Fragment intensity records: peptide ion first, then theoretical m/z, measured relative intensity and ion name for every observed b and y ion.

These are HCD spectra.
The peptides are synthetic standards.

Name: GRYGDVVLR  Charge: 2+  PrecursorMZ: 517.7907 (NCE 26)
175.1190/52.25 = y1
214.1299/11.34 = b2
486.3398/100.00 = y4
549.2416/88.87 = b5
648.3100/11.44 = b6
658.3882/13.27 = y6
747.3784/29.25 = b7
821.4516/44.21 = y7
860.4625/42.80 = b8

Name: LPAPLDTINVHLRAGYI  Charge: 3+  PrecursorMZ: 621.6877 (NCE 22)
132.1019/4.65 = y1
211.1441/31.80 = b2
282.1812/32.74 = b3
295.1652/0.67 = y2
379.2340/1.49 = b4
415.2376/7.22 = y7^2
423.2238/0.69 = y4
464.7718/2.23 = y8^2
521.7933/4.09 = y9^2
578.3353/7.41 = y10^2
579.3250/5.99 = y5
586.3271/10.12 = b11^2
607.3450/5.82 = b6
628.8591/10.45 = y11^2
642.8691/1.67 = b12^2
686.3726/7.60 = y12^2
692.4090/6.96 = y6
708.3926/2.13 = b7
742.9146/5.60 = y13^2
791.4410/100.00 = y14^2
821.4767/0.79 = b8
826.9596/58.88 = y15^2
829.4679/7.84 = y7
866.4807/4.76 = b16^2
875.4860/21.27 = y16^2
928.5363/1.54 = y8
935.5197/2.18 = b9
1034.5880/1.68 = b10
1042.5792/2.16 = y9

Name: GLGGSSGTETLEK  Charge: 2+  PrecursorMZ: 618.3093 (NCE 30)
147.1128/31.96 = y1
171.1128/64.40 = b2
228.1343/17.47 = b3
276.1554/13.83 = y2
285.1557/11.36 = b4
372.1878/6.34 = b5
389.2395/5.65 = y3
476.2351/4.40 = y9^2
490.2871/13.90 = y4
533.2566/4.33 = y11^2
589.7986/6.43 = y12^2
619.3297/10.07 = y5
720.3774/16.39 = y6
777.3989/45.83 = y7
864.4309/46.12 = y8
951.4630/23.29 = y9
1008.4844/28.98 = y10
1065.5059/100.00 = y11

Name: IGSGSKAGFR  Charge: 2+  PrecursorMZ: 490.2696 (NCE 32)
171.1128/12.67 = b2
175.1190/13.22 = y1
258.1448/2.12 = b3
289.6741/3.07 = y5^2
322.1874/1.40 = y2
333.1901/2.60 = y6^2
361.7008/11.21 = y7^2
379.2088/11.30 = y3
405.2169/42.87 = y8^2
433.7276/100.00 = y9^2
450.2459/28.10 = y4
530.2933/1.82 = b6
578.3409/11.33 = y5
601.3304/1.76 = b7
658.3519/0.71 = b8
665.3729/9.51 = y6
722.3944/12.00 = y7
805.4203/0.91 = b9
809.4265/13.64 = y8
866.4479/27.59 = y9

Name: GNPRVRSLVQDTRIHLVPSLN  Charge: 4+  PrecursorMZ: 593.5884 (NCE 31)
133.0608/61.33 = y1
172.0717/0.35 = b2
246.1448/9.08 = y2
333.1768/0.63 = y3
340.7012/0.54 = b6^2
384.2172/0.38 = b7^2
425.2256/0.31 = b4
430.2296/15.05 = y4
490.2934/0.29 = b9^2
493.9428/0.51 = b13^3
529.2980/0.72 = y5
554.3227/0.44 = b10^2
575.3406/1.20 = y10^2
577.3238/11.47 = b15^3
611.8362/24.71 = b11^2
615.0185/24.84 = b16^3
648.0413/100.00 = b17^3
680.3922/3.90 = b18^3
680.3951/3.90 = b6
709.4029/84.91 = b19^3
747.0976/63.23 = b20^3
922.0241/0.32 = b16^2
971.5583/1.85 = b17^2
1063.6007/0.65 = b19^2

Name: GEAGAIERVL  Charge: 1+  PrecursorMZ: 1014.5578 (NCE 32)
258.1085/12.09 = b3
386.1670/35.96 = b5
387.2714/37.96 = y3
499.2511/13.73 = b6
628.2937/8.82 = b7
784.3948/53.42 = b8
828.4938/100.00 = y8
883.4632/21.34 = b9

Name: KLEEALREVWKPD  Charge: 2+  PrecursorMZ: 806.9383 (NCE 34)
134.0448/2.50 = y1
231.0975/100.00 = y2
242.1863/7.93 = b2
359.1925/5.88 = y3
485.2718/2.37 = b8^2
627.8457/3.64 = b10^2
691.8932/7.12 = b11^2
740.4196/2.96 = b12^2
840.4938/2.96 = b7
969.5364/4.54 = b8
1068.6047/7.10 = b9
1254.6841/11.79 = b10
1382.7791/15.37 = b11